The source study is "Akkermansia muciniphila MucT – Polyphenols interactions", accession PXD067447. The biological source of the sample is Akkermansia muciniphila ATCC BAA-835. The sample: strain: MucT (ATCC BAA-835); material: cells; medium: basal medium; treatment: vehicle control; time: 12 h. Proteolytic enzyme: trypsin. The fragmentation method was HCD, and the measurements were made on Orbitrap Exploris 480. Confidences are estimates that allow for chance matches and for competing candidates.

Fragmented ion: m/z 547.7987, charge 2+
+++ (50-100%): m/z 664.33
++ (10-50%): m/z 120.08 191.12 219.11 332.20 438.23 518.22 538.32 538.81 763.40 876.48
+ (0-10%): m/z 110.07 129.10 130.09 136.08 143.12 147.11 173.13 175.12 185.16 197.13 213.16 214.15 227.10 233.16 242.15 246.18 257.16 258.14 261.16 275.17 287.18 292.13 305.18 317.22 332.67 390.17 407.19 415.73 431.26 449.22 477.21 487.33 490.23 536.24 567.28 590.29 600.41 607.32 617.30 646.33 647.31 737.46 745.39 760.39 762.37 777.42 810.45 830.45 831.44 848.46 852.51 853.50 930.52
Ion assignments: y1 (147.11) | y2 (275.17) | y3 (438.23) | y4 (567.28) | y5 (664.33) | y5²⁺ (332.67) | y6 (763.40) | y7 (876.48) | b2 (219.11) | b3 (332.20) | b4 (431.26) | y1-H2O (129.10) | y1-NH3 (130.09) | y2-H2O (257.16) | y2-NH3 (258.14) | y6-H2O (745.39) | a2 (191.12) | IV-CO internal (185.16) | VP internal (197.13) | IV internal (213.16) | PE internal (227.10) | FI-CO internal (233.16) | FI internal (261.16) | YQ internal (292.13) | PEY internal (390.17) | PEYQ internal (518.22) | immonium F (120.08) | immonium Y (136.08)
Ranking: {"AFIVPEYQK": "99%"}
Modifications: none; Theoretical neutral mass: 1093.5808 Da; Matched intensity: 77%; Species: Akkermansia muciniphila; Precursor neutral mass: 1093.583 Da